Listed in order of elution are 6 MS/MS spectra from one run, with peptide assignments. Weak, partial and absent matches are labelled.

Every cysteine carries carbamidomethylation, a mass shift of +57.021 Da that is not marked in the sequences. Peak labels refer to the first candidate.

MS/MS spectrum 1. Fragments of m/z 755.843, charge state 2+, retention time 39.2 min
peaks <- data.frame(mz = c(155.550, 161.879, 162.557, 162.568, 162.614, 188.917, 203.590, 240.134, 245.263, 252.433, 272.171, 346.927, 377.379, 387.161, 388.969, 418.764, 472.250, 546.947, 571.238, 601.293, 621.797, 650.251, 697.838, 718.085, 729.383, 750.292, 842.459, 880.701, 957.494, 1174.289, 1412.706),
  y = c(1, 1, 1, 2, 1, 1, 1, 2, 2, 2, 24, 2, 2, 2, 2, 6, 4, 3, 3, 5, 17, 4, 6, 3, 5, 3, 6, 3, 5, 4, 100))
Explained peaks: b3-H3PO4 at 240.134; y2 at 272.171; y4 at 472.250; b6-H3PO4 at 571.238; y5 at 601.293; y11-H3PO4 2+ at 621.797; y6 at 729.383; y7 at 842.459; y8 at 957.494
Possible identities:
1. IGS(ph)SEDLKEAEPR, probability 75%
2. IGSS(ph)EDLKEAEPR, probability 25%
The doubt is over which residue is modified.
Precursor neutral mass: 1509.671 Da

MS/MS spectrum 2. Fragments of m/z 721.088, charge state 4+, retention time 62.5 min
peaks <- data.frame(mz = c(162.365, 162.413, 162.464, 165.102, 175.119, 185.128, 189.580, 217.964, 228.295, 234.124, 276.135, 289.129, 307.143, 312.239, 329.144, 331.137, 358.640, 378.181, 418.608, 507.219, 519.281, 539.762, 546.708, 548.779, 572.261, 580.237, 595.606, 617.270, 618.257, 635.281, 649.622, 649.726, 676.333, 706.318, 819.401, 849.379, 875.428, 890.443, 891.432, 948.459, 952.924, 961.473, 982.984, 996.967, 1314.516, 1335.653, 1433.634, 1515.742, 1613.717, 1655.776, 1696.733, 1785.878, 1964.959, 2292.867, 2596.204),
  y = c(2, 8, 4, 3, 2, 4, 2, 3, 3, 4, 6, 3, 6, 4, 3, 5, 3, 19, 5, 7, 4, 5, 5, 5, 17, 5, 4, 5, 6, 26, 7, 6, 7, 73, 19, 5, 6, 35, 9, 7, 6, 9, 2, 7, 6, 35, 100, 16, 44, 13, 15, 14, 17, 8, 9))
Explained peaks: int AL at 185.128; a2 at 234.124; y2 at 307.143; int AQE at 329.144; b3-H2O at 331.137; y3 at 378.181; y4 at 507.219; y5-H2O at 617.270; y5-NH3 at 618.257; y5 at 635.281; y13 2+ at 676.333; y6 at 706.318; y7 at 819.401; y8 at 890.443; y9 at 961.473; b20-H3PO4 2+ at 982.984; b13-H3PO4 at 1335.653; b13 at 1433.634; b15-H2O at 1613.717; b20-H3PO4 at 1964.959
Possible identities:
1. NFSVGRQHTS(ph)PAAPTTSTAALAQEACK, probability 60%
2. NFS(ph)VGRQHTSPAAPTTSTAALAQEACK, probability 20%
3. NFSVGRQHT(ph)SPAAPTTSTAALAQEACK, probability 10%
The doubt is over which residue is modified.
Precursor neutral mass: 2880.323 Da

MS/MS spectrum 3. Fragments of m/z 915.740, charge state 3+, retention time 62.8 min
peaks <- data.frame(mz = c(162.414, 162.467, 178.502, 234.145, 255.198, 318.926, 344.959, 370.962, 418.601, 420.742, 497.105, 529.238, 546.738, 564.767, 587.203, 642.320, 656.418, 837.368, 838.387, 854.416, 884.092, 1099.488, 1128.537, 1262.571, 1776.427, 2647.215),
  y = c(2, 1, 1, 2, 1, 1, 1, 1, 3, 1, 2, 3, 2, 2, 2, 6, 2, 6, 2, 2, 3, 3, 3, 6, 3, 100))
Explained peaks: y2 at 234.145; b5 at 529.238; y10-H3PO4 2+ at 564.767; b6 at 642.320; b8-NH3 at 837.368; b8 at 854.416; b11 at 1099.488; y10-H3PO4 at 1128.537; b12 at 1262.571
Possible identities:
1. AGREDIPDTSGYVSAYKGQGS(ph)YESK, probability 85%
2. AGREDIPDTSGYVSAYKGQGSYES(ph)K, probability 5%
The doubt is over which residue is modified.
Precursor neutral mass: 2744.198 Da
Order not shown by the fragments: A1-D5, P7-D8, T9-G11, V13-E23, S24-K25

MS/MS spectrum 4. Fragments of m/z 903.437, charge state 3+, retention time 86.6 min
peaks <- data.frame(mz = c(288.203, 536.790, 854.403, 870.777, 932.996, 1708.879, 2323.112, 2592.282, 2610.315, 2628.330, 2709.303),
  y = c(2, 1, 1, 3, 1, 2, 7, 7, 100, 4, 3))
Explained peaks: y2 at 288.203; y8 2+ at 536.790; parent-H3PO4 3+ at 870.777; y15-H3PO4 2+ at 932.996; y14-H3PO4 at 1708.879; b19-H3PO4 at 2323.112
Possible identities:
1. KLEMEDRPLS(ph)VEEERELQELR, probability 60%
Precursor neutral mass: 2707.289 Da

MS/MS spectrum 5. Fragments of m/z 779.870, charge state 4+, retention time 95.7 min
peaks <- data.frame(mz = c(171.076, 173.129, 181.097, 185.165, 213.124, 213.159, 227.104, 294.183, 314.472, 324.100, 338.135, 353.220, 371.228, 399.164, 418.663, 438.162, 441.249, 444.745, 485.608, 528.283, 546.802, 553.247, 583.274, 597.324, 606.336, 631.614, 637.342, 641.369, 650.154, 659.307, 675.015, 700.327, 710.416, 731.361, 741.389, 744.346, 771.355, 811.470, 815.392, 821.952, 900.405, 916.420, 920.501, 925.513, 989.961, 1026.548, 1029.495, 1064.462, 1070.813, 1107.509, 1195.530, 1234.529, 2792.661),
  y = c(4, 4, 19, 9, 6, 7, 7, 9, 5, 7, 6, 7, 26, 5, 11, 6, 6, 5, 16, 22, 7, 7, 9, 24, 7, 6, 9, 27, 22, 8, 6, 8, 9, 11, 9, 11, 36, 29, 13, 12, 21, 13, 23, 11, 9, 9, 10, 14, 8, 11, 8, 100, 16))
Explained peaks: y2 at 294.183; b3-H2O at 353.220; b3 at 371.228; y3 at 441.249; y4 at 528.283; int PELQD at 583.274; b5 at 597.324; y5 at 641.369; b6 at 710.416; b13-NH3 2+ at 744.346; y7 at 811.470; y16-NH3 2+ at 916.420; y8 at 925.513; y9 at 1026.548; y21-NH3 2+ at 1195.530
Possible identities:
1. KIEPELQDDAEVHSHDCSTNGLISFFK, probability 90%
Precursor neutral mass: 3115.451 Da
Order not shown by the fragments: K1-E3, P4-E5, Q7-S18, G21-L22, F26-K27

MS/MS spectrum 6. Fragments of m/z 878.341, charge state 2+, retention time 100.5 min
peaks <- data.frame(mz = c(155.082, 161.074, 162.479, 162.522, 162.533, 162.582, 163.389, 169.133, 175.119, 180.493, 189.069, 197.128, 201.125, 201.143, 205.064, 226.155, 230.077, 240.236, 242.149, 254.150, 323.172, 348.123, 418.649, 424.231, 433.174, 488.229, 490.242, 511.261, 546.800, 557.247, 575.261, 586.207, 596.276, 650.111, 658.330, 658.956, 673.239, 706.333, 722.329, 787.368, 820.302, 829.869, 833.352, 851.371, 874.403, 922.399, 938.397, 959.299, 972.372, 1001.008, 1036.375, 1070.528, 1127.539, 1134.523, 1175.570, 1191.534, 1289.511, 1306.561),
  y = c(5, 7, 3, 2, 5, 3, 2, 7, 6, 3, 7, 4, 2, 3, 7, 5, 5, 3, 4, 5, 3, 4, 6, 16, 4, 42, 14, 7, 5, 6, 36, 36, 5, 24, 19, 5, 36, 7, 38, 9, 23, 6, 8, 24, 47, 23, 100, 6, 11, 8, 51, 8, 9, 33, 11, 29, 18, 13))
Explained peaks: int GP at 155.082; a2 at 161.074; int PV-CO at 169.133; y1 at 175.119; b2 at 189.069; int PV at 197.128; int GPV at 254.150; int YDGP at 433.174; y4-H3PO4 at 488.229; y5-H3PO4 at 575.261; y4 at 586.207; y11-H3PO4 2+ at 596.276; y5 at 673.239; y6-H3PO4 at 722.329; y6 at 820.302; y7-H3PO4 at 851.371; y8-H3PO4 at 938.397; y8 at 1036.375; y10-H3PO4 at 1134.523; y11-H3PO4 at 1191.534; y11 at 1289.511; y12-H3PO4 at 1306.561
Possible identities:
1. GMYDGPVSEFSPM(ox)S(ph)R, probability 99%
Precursor neutral mass: 1754.667 Da
Order not shown by the fragments: G1-M2, Y3-D4, G5-V7, S8-E9, P12-S14

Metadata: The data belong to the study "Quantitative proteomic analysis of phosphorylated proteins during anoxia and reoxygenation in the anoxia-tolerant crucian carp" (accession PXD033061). The biological source of the sample is Carassius carassius. The study asks how protein phosphorylation in the brain and liver of the anoxia-tolerant crucian carp changes during anoxia and reoxygenation. Fish were kept 5 days in normoxia, 5 days in anoxia, or 5 days in anoxia followed by 1 day of reoxygenation, and phosphopeptides were quantified label-free. This deposit holds only brain runs. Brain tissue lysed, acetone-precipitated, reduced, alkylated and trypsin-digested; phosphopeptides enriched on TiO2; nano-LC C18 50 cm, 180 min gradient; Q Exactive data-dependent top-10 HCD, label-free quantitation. The sample: material: brain; extract: phosphopeptides (TiO2 enrichment). Protease used: trypsin. Spectra from Q Exactive.